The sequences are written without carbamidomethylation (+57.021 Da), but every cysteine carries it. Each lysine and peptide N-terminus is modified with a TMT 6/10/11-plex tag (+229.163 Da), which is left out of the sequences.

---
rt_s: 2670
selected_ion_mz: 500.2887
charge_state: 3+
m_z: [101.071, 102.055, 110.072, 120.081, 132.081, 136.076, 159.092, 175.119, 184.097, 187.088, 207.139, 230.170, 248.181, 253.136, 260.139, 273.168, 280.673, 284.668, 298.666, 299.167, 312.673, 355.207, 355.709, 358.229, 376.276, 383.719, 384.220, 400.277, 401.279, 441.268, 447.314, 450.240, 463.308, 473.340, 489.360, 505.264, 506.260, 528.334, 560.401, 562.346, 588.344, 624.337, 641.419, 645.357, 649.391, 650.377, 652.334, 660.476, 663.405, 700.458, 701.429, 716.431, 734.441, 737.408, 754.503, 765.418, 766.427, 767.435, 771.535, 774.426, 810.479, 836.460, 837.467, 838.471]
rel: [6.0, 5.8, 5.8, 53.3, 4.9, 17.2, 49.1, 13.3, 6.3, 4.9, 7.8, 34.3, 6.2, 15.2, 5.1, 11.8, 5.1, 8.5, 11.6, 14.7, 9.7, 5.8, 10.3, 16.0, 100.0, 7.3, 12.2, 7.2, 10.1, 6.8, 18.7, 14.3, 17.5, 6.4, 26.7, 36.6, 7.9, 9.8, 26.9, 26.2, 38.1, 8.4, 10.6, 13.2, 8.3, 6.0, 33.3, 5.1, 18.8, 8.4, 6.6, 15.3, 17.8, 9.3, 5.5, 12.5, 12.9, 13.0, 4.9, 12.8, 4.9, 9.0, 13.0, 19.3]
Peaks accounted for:
y1: 376.28
F immonium: 120.08
W immonium: 159.09
b2: 505.26
whole tag: 230.17
b3: 652.33
y3: 663.41
y4: 734.44
b1: 358.23
y4-H2O: 716.43
b4: 765.42
y2-NH3 2+: 273.17
b5: 836.46
a3: 624.34
b2-CH4SO: 441.27
Q immonium: 101.07
Top hit: QM[+15.9949]FLATWK (99%)
PTMs: oxidation on M2
Share of listed intensity explained: 44%
Backbone bonds with an ion: 6 of 7
Protein: AP-1 complex subunit beta-1 (Ap1b1, P52303)
Protein positions: 847-854
Taxon: Rattus norvegicus
Measured neutral mass: 1497.844 Da
Order not fixed by the main ion series: T6-W7

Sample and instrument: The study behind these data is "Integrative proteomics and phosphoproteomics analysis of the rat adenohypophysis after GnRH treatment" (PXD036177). Sample origin: Rattus norvegicus. Recorded for this sample: material: adenohypophysis; multiplexed conditions: negative control and GnRH (gonadorelin) treated. Proteolytic enzyme: trypsin. Tandem mass spectra were obtained on Q Exactive HF by means of HCD fragmentation.